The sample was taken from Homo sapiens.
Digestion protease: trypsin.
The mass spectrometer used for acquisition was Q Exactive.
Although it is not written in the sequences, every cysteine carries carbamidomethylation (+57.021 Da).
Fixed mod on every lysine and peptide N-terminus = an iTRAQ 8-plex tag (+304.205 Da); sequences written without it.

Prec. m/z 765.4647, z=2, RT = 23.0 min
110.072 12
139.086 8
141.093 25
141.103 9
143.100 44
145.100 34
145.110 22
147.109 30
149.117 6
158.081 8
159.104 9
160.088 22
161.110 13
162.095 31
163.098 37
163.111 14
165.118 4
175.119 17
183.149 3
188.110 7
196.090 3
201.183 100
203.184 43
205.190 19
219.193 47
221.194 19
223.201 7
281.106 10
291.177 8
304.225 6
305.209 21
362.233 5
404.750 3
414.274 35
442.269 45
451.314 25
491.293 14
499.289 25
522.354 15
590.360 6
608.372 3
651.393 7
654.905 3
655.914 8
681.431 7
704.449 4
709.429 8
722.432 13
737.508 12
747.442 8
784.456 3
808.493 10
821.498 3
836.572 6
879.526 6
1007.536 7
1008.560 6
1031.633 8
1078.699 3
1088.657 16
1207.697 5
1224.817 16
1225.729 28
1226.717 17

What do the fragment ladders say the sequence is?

The precursor ion at m/z 765.4647 carries charge 2+, so its neutral mass is 1528.915 Da.

From the C-terminus, the y series, with water plus one proton (19.018) as its origin:
y1 451.314: +432.296 = K(+304.21)
y2 522.354: +71.040 = A
y3 651.393: +129.039 = E
y4 722.432: +71.039 = A
y5 821.498: +99.066 = V
y7 1031.633: +210.135 = a mass that would fit L/I + P
y8 1088.657: +57.024 = G
Remaining mass between the last y ion and MH+: 441.27 = H with the terminal +304.21

We read the b series from the N-terminus, starting from a proton (1.007):
b1 442.269: +441.262 = H with the terminal +304.21
b2 499.289: +57.020 = G
b4 709.429: +210.140 = a mass that would fit L/I + P
b5 808.493: +99.064 = V
b6 879.526: +71.033 = A
Gap between the last b ion and the whole peptide (MH+, less water): 632.39 = a gap that this step does not resolve

That gives HG{210.140}VAEAK; these steps do not settle the rest.

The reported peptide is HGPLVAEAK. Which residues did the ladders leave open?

PL weighs 210.137, for the gap of 210.140.
Its calculated mass is 1528.919 Da, and the precursor gives 1528.915.

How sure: firm
Peak annotations:
  442.269 b1
  414.274 a1
  499.289 b2
  451.314 y1
  305.209 whole tag
  1088.657 y8
  522.354 y2
  722.432 y4
  110.072 imm. H
  808.493 b5
  1031.633 y7
  709.429 b4
  651.393 y3
  681.431 a4
  879.526 b6
  821.498 y5
  404.750 b5 2+